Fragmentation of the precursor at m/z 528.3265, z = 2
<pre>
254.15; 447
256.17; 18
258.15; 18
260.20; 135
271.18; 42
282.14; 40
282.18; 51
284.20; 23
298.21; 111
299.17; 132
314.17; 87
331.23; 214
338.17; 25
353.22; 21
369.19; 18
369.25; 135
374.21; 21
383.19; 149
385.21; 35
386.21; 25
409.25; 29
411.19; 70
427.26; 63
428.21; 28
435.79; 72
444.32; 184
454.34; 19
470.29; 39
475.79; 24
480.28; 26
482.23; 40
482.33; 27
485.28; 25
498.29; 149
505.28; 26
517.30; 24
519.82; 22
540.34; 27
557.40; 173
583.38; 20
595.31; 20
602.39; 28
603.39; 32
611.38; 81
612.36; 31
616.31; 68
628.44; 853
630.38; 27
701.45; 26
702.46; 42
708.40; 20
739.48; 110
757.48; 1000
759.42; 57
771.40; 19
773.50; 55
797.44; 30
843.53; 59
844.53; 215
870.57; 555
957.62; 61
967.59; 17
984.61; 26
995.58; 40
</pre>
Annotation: y(2)+ at 260.20, a(3)+ at 271.18, b(3)-NH3+ at 282.14, int. ALL at 298.21, b(3)+ at 299.17, int. IEA at 314.17, y(3)+ at 331.23, int. ALLA at 369.25, b(4)-NH3+ at 411.19, int. IEAL at 427.26, b(4)+ at 428.21, y(8)++ at 435.79, y(4)+ at 444.32, b(5)-NH3+ at 482.23, parent-NH3++ at 519.82, y(5)+ at 557.40, b(6)-NH3+ at 595.31, y(6)+ at 628.44, b(7)-NH3+ at 708.40, y(7)-H2O+ at 739.48, y(7)+ at 757.48, y(8)+ at 870.57, y(9)-NH3+ at 967.59, y(9)+ at 984.61
Best match: ANIEALLALK (prob. 0.99)
Mods: none
Elemental formula: C48H86N12O14
Error: -0.2 ppm
Bonds covered: 8 of 9
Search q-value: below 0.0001
Protein: FeS assembly protein SufD (sufD, Q1DD58)
Taxon: Myxococcus xanthus
Neutral mass: 1054.638 Da
Order not fixed by the main ion series: L9-K10
Probable second peptide in the scan: M[Oxidation]ILNQPLEILEQK (3+), giving b(3)+ at 374.21, y(4)+ at 517.30, b(5)+ at 616.31, y(5)+ at 630.38, y(6)+ at 759.42

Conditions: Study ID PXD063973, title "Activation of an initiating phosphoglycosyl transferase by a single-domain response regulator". The sample was obtained from Myxococcus xanthus DK 1622. Conditions of this sample: strain: DK1622 background; material: cells. Proteins were cut into peptides with trypsin. The fragmentation method was HCD, and the measurements were made on Orbitrap Exploris 480.